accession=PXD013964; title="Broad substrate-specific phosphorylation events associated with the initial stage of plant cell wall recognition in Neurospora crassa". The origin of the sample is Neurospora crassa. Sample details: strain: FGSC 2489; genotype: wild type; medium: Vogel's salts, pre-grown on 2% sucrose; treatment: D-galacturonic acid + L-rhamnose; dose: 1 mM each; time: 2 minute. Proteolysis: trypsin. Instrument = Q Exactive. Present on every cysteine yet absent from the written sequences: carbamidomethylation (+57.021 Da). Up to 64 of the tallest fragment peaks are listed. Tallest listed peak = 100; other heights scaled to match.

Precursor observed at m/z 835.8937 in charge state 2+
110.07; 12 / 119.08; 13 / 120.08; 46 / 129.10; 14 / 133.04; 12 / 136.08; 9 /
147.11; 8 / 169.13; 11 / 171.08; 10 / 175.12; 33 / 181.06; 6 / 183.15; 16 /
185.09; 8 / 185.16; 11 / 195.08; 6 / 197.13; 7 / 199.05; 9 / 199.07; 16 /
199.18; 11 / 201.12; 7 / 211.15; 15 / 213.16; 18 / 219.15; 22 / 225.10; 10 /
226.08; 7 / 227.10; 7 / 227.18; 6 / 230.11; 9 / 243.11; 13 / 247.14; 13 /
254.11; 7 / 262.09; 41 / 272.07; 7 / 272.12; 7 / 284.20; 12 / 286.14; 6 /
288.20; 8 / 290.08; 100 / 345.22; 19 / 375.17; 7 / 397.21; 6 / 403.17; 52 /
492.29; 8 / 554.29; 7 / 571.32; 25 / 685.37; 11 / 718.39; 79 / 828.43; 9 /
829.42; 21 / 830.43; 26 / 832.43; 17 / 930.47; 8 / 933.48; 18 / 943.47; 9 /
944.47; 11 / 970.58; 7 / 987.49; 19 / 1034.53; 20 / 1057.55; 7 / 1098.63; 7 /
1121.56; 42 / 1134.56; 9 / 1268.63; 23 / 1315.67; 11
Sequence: CELFSTTFNPEGIR
Reliability: 99%
Not ruled out: none
Modifications: only the fixed ones; Molecular formula: C73H111N19O24S; Share of listed intensity explained: 48%; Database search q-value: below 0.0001; Source protein: Small ribosomal subunit protein mS33 (rsm27, Q1K5R0); Location: 16-29; Species: Neurospora crassa; Precursor neutral mass: 1669.773 Da
Annotated peaks: 120.08 imm F; 133.04 a1+; 175.12 y1+; 227.10 int. PE; 262.09 a2+; 272.07 b2-H2O+; 288.20 y2+; 290.08 b2+; 345.22 y3+; 375.17 a3+; 397.21 int. PEGI; 403.17 b3+; 554.29 y5-NH3+; 571.32 y5+; 685.37 y6+; 832.43 y7+; 933.48 y8+; 1034.53 y9+; 1121.56 y10+; 1268.63 y11+